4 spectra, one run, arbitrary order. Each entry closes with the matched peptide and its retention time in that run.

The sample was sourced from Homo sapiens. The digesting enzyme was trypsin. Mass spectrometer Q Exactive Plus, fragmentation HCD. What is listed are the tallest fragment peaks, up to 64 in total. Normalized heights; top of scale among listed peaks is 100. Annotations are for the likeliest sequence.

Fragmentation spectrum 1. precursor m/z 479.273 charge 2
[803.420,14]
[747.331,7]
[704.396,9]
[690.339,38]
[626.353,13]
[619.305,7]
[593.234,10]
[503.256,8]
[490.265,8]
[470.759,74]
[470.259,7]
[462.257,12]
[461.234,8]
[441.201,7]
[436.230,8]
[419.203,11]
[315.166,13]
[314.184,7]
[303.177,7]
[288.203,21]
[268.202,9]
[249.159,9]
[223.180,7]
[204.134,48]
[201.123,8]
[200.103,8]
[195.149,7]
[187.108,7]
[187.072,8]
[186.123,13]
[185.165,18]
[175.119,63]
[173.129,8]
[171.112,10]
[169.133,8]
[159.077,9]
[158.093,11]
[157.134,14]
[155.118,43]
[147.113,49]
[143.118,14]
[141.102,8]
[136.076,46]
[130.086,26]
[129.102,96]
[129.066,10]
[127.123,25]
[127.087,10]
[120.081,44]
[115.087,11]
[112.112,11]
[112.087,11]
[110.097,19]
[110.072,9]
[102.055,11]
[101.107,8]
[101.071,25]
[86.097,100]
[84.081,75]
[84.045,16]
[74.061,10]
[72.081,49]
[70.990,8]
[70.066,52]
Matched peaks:
84.045  immonium E-H2O
84.081  immonium K-NH3
86.097  immonium L/I
101.071  immonium Q
101.107  immonium K
102.055  immonium E
127.123  a1+
129.102  y1-H2O+
130.086  y1-NH3+
147.113  y1+
155.118  b1+
186.123  y2-H2O+
187.108  y2-NH3+
204.134  y2+
268.202  b2+
314.184  y3-H2O+
315.166  y3-NH3+
470.759  parent-NH3++
490.265  y5+
619.305  y6+
626.353  b6+
690.339  y7+
803.420  y8+
Interpretation: (+26)-KLAESAQGK
Certainty: 90%
Retention time: 13.1 min

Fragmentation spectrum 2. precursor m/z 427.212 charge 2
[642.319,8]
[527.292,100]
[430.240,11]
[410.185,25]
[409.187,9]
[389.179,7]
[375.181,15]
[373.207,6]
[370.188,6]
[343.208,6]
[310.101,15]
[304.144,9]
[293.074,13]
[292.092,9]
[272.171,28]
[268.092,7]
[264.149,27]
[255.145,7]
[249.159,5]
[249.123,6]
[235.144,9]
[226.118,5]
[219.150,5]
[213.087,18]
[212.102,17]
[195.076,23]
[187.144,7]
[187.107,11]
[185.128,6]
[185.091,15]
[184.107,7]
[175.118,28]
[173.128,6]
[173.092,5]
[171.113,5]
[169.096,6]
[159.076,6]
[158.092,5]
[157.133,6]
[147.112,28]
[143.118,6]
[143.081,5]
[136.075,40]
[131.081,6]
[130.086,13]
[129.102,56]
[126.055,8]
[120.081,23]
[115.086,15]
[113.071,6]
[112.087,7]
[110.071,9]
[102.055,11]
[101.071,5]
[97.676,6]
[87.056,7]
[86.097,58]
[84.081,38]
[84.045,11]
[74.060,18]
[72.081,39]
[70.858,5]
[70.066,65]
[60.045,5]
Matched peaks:
60.045  immonium S
70.066  immonium P
87.056  a1+
112.087  immonium R-NH3
158.092  y1-NH3+
175.118  y1+
184.107  a2+
195.076  b2-NH3+
212.102  b2+
255.145  y2-NH3+
264.149  y5++
272.171  y2+
310.101  b3-NH3+
343.208  y3+
370.188  y7++
430.240  y4+
527.292  y5+
642.319  y6+
Interpretation: NPN(deam)PSAPR
Certainty: 99%
Retention time: 12.0 min

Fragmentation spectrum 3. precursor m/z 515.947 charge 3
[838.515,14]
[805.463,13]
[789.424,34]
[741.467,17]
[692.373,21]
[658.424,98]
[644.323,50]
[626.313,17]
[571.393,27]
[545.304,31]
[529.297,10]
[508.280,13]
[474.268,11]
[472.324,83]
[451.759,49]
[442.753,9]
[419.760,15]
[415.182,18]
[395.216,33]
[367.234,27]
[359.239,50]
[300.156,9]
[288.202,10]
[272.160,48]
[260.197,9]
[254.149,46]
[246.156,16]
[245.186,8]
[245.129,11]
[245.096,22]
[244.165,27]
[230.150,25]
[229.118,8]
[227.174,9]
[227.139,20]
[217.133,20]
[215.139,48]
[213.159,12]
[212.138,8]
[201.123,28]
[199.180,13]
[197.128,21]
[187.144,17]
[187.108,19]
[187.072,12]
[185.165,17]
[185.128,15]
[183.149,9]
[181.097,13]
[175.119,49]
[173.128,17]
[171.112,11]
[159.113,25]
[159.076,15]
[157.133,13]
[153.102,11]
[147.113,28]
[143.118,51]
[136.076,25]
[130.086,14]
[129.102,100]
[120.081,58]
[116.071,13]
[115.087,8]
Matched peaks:
175.119  y1+
212.138  b2-H2O+
230.150  b2+
246.156  y2+
300.156  internal N(deam)AL
359.239  y3+
415.182  internal N(deam)ALD
419.760  y8-CH4SO++
442.753  y8-H2O++
451.759  y8++
472.324  y4+
529.297  b5+
571.393  y5+
626.313  b6-H2O+
644.323  b6+
658.424  y6+
805.463  y7+
838.515  y8-CH4SO+
Interpretation: TKN(deam)ALDPM(ox)SVLLAR
Certainty: 95%
Retention time: 85.2 min

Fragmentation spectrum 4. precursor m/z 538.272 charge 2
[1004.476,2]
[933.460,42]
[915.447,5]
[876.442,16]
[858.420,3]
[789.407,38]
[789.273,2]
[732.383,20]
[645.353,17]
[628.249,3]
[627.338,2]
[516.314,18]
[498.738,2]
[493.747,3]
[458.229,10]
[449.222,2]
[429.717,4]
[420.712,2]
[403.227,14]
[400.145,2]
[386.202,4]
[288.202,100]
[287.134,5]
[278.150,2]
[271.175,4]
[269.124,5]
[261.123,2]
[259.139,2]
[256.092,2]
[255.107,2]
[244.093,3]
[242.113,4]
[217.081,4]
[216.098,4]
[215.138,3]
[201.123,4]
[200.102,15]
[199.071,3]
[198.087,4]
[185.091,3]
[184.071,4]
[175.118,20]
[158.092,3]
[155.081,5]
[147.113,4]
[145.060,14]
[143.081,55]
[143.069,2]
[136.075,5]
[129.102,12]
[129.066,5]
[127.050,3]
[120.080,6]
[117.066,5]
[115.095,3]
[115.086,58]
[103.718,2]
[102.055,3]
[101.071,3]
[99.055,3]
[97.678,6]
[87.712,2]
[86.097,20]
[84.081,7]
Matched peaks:
86.097  immonium L/I
101.071  internal AG-CO
102.055  immonium E
115.086  a2+
117.066  internal GS-CO
127.050  internal GS-H2O
129.066  internal AG
143.081  b2+
145.060  internal GS
158.092  y1-NH3+
175.118  y1+
198.087  internal AGS-H2O
199.071  internal SE-H2O
200.102  b3+
216.098  internal AGS
217.081  internal SE
259.139  a4+
269.124  b4-H2O+
271.175  y2-NH3+
287.134  b4+
288.202  y2+
386.202  y3-NH3+
403.227  y3+
429.717  y8-H2O++
458.229  y9-H2O++
493.747  y10-H2O++
516.314  y4+
627.338  y5-H2O+
645.353  y5+
732.383  y6+
789.407  y7+
876.442  y8+
915.447  y9-H2O+
933.460  y9+
Interpretation: AAGSGSEIDIR
Certainty: 99%
Retention time: 34.8 min